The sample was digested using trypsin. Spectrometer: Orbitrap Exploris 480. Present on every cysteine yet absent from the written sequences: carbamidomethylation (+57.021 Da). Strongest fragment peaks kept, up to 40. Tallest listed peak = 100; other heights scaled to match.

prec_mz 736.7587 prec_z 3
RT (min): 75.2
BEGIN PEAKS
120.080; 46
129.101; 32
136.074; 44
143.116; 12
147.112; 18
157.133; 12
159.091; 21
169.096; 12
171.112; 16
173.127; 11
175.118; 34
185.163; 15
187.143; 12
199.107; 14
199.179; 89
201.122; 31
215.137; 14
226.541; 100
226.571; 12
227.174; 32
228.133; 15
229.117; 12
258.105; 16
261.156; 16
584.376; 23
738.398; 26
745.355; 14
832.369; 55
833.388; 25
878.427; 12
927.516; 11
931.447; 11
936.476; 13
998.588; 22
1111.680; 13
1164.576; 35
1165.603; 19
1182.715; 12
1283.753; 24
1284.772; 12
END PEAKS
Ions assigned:
147.112  y1 +K
261.156  y2 +N
584.376  y5 +PLI
998.588  y9
1111.680  y10 +I
1182.715  y11 +A
1283.753  y12 +T
227.174  b2 +LI
129.101  y1-H2O
199.179  a2
228.133  int(GAV)
258.105  int(EGA)
Candidate peptides:
#1 LIEGAVNDLTAITGQKPLINK (prob. 0.90)
Modified residues: none | Formula: C98H170N26O31 | Calculated mass: 2207.2525 Da | Precursor error: +0.8 ppm | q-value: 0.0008 | Measured neutral mass: 2207.254 Da